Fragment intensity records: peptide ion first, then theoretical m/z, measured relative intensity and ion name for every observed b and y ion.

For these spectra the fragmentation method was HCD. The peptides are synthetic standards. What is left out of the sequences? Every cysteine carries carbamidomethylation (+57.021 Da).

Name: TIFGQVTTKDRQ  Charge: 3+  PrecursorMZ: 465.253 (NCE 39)
147.076 | 16 (y1)
215.139 | 25 (b2)
273.653 | 4 (y4++)
303.178 | 69 (y2)
324.177 | 7 (y5++)
374.701 | 14 (y6++)
418.204 | 88 (y3)
424.235 | 12 (y7++)
488.265 | 4 (y8++)
488.777 | 1 (b9++)
516.775 | 15 (y9++)
546.290 | 25 (b10++)
546.299 | 25 (y4)
590.309 | 10 (y10++)
647.347 | 43 (y5)
748.395 | 100 (y6)
847.463 | 39 (y7)
848.451 | 17 (b8)
975.522 | 4 (y8)
1032.543 | 8 (y9)

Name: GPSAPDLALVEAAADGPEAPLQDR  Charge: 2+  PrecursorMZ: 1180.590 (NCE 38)
155.081 | 8 (b2)
175.119 | 22 (y1)
242.114 | 11 (b3)
290.146 | 4 (y2)
313.151 | 6 (b4)
418.204 | 3 (y3)
620.302 | 5 (y12++)
628.341 | 22 (y5)
699.378 | 26 (y6)
709.352 | 3 (b8)
822.436 | 2 (b9)
925.474 | 9 (y8)
982.495 | 100 (y9)
1097.522 | 8 (y10)
1168.559 | 10 (y11)
1239.596 | 12 (y12)
1310.634 | 12 (y13)
1439.676 | 16 (y14)
1538.745 | 13 (y15)
1651.829 | 8 (y16)
1722.866 | 5 (y17)

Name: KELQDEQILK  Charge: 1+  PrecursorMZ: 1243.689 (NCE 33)
147.113 | 15 (y1)
258.145 | 22 (b2)
260.197 | 35 (y2)
371.229 | 32 (b3)
373.281 | 20 (y3)
499.287 | 28 (b4)
501.340 | 55 (y4)
630.382 | 100 (y5)
743.357 | 83 (b6)
745.409 | 47 (y6)
871.416 | 96 (b7)
873.468 | 27 (y7)
984.500 | 89 (b8)
986.552 | 29 (y8)
1097.584 | 29 (b9)

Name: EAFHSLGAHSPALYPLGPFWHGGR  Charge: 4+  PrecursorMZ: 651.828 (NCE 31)
175.119 | 10 (y1)
289.162 | 15 (y3)
306.654 | 8 (y5++)
426.221 | 38 (y4)
428.714 | 28 (y7++)
457.225 | 61 (y8++)
475.728 | 17 (b9++)
519.244 | 40 (b10++)
523.277 | 11 (y14+++)
562.293 | 99 (y10++)
603.289 | 72 (b12++)
612.300 | 47 (y5)
643.825 | 44 (y11++)
659.831 | 68 (b13++)
741.362 | 83 (b14++)
784.412 | 12 (y14++)
856.421 | 74 (y7)
913.443 | 100 (y8)
1026.527 | 14 (y9)
1037.480 | 13 (b10)
1123.580 | 86 (y10)

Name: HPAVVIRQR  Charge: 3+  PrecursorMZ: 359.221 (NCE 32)
175.119 | 33 (y1)
235.119 | 8 (b2)
286.685 | 1 (y4++)
303.178 | 8 (y2)
306.156 | 3 (b3)
336.219 | 3 (y5++)
385.753 | 13 (y6++)
405.224 | 3 (b4)
421.272 | 29 (y7++)
451.272 | 1 (b8++)
459.279 | 2 (y3)
469.798 | 100 (y8++)
572.363 | 5 (y4)
671.431 | 3 (y5)
770.500 | 5 (y6)
841.537 | 5 (y7)

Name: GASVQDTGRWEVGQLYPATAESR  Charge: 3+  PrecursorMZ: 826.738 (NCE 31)
129.066 | 4 (b2)
175.119 | 8 (y1)
216.098 | 9 (b3)
262.151 | 9 (y2)
315.166 | 6 (b4)
366.188 | 21 (y7++)
443.225 | 2 (b5)
447.719 | 5 (y8++)
462.231 | 2 (y4)
563.278 | 9 (y5)
594.276 | 4 (b11++)
634.315 | 10 (y6)
643.810 | 3 (b12++)
672.321 | 6 (b13++)
731.368 | 100 (y7)
736.350 | 8 (b14++)
792.892 | 7 (b15++)
872.422 | 6 (b9)
894.432 | 31 (y8)
910.458 | 5 (y16++)
960.982 | 7 (y17++)
1007.516 | 11 (y9)
1018.495 | 12 (y18++)
1058.501 | 3 (b10)
1082.525 | 14 (y19++)
1187.544 | 10 (b11)
1192.596 | 10 (y11)
1286.612 | 5 (b12)
1471.692 | 4 (b14)

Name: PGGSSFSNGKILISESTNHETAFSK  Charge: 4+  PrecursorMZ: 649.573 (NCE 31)
147.113 | 99 (y1)
155.081 | 91 (b2)
212.103 | 40 (b3)
234.145 | 95 (y2)
299.135 | 36 (b4)
381.213 | 35 (y3)
386.167 | 18 (b5)
410.203 | 46 (y7++)
452.250 | 14 (y4)
467.225 | 16 (y8++)
516.759 | 37 (b11++)
517.749 | 24 (y9++)
533.235 | 17 (b6)
553.298 | 44 (y5)
561.265 | 42 (y10++)
573.301 | 28 (b12++)
621.327 | 15 (y17+++)
625.786 | 18 (y11++)
669.302 | 100 (y12++)
682.341 | 51 (y6)
688.352 | 20 (y19+++)
725.844 | 66 (y13++)
737.374 | 20 (y20+++)
766.385 | 34 (y21+++)
795.396 | 25 (y22+++)
814.403 | 23 (y23+++)
819.400 | 50 (y7)
833.410 | 64 (y24+++)
838.928 | 23 (y15++)
919.427 | 34 (b10)
931.486 | 29 (y17++)
1032.024 | 21 (y19++)
1032.511 | 21 (b11)
1034.490 | 23 (y9)
1121.522 | 22 (y10)

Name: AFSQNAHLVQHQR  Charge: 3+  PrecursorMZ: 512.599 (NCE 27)
175.119 | 2 (y1)
219.113 | 10 (b2)
303.178 | 1 (y2)
306.145 | 1 (b3)
334.185 | 1 (y5++)
390.727 | 1 (y6++)
440.236 | 6 (y3)
459.257 | 4 (y7++)
494.775 | 3 (y8++)
551.797 | 9 (y9++)
568.295 | 4 (y4)
615.826 | 7 (y10++)
659.342 | 100 (y11++)
667.363 | 4 (y5)
732.876 | 8 (y12++)
780.448 | 3 (y6)
917.506 | 2 (y7)
988.544 | 1 (y8)
1102.586 | 1 (y9)

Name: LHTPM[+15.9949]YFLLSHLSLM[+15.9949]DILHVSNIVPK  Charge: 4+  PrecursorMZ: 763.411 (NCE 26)
244.166 | 100 (y2)
251.150 | 82 (b2)
352.198 | 49 (b3)
447.264 | 7 (y8++)
503.806 | 5 (y9++)
510.255 | 5 (b8++)
560.348 | 6 (y10++)
610.313 | 6 (b10++)
678.842 | 7 (b11++)
735.384 | 33 (b12++)
747.921 | 68 (y13++)
791.437 | 20 (y14++)
847.979 | 10 (y15++)
865.775 | 16 (b22+++)
893.520 | 16 (y8)
900.482 | 41 (y23+++)
903.469 | 28 (b23+++)
934.164 | 71 (y24+++)
936.492 | 9 (b24+++)
960.025 | 8 (y17++)
966.473 | 24 (b16++)
1023.015 | 9 (b17++)
1079.557 | 5 (b18++)

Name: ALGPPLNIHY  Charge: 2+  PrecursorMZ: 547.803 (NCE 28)
182.081 | 2 (y1)
185.128 | 29 (b2)
242.150 | 13 (b3)
319.140 | 10 (y2)
339.203 | 1 (b4)
378.706 | 8 (y6++)
427.232 | 100 (y7++)
432.224 | 3 (y3)
436.255 | 1 (b5)
455.743 | 52 (y8++)
457.266 | 1 (b9++)
512.285 | 5 (y9++)
546.267 | 8 (y4)
549.340 | 1 (b6)
659.351 | 8 (y5)
663.382 | 1 (b7)
756.404 | 99 (y6)
776.466 | 1 (b8)
853.457 | 26 (y7)
910.478 | 86 (y8)
1023.562 | 1 (y9)